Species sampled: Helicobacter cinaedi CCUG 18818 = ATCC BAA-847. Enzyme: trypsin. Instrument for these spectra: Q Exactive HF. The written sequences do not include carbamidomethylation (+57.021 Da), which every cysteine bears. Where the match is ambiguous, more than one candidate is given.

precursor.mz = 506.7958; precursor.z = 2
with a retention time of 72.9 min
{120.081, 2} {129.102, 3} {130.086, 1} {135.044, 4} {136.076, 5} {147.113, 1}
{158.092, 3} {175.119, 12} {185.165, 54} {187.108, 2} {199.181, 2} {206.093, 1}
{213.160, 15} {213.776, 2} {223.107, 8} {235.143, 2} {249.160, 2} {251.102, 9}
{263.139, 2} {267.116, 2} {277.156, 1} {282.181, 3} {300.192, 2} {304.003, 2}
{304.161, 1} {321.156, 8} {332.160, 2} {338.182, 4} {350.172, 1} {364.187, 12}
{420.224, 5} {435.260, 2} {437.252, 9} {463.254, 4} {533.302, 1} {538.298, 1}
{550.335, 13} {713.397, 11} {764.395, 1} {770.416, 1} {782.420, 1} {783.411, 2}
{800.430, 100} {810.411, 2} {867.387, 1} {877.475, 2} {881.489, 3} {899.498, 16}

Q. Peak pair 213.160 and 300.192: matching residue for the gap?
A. The peaks are 87.032 apart, matching serine (S) with residue mass 87.032.

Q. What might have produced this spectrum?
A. {"IVSYIVYR": "99%"}

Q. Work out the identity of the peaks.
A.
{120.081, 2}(n/a) {129.102, 3}(n/a) {130.086, 1}(n/a) {135.044, 4}(n/a) {136.076, 5}(imm Y) {147.113, 1}(n/a)
{158.092, 3}(y1-NH3) {175.119, 12}(y1) {185.165, 54}(a2) {187.108, 2}(internal VS) {199.181, 2}(n/a) {206.093, 1}(n/a)
{213.160, 15}(b2) {213.776, 2}(n/a) {223.107, 8}(internal SY-CO) {235.143, 2}(internal VY-CO) {249.160, 2}(internal YI-CO) {251.102, 9}(internal SY)
{263.139, 2}(internal VY) {267.116, 2}(n/a) {277.156, 1}(internal YI) {282.181, 3}(b3-H2O) {300.192, 2}(b3) {304.003, 2}(n/a)
{304.161, 1}(n/a) {321.156, 8}(y2-NH3) {332.160, 2}(internal VSY-H2O) {338.182, 4}(y2) {350.172, 1}(internal VSY) {364.187, 12}(internal SYI)
{420.224, 5}(y3-NH3) {435.260, 2}(a4) {437.252, 9}(y3) {463.254, 4}(b4) {533.302, 1}(y4-NH3) {538.298, 1}(n/a)
{550.335, 13}(y4) {713.397, 11}(y5) {764.395, 1}(n/a) {770.416, 1}(n/a) {782.420, 1}(y6-H2O) {783.411, 2}(y6-NH3)
{800.430, 100}(y6) {810.411, 2}(n/a) {867.387, 1}(n/a) {877.475, 2}(n/a) {881.489, 3}(y7-H2O) {899.498, 16}(y7)

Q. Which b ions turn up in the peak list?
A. b2, b3 and b4.

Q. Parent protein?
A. Fibronectin type III domain protein (HCBAA847_1907, A0AAI8MNT0), residues 355 to 362.

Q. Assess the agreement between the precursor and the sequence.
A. We calculate m/z 506.7949, so the error is +1.7 ppm.

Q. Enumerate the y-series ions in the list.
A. y1, y2, y3, y4, y5, y6 and y7.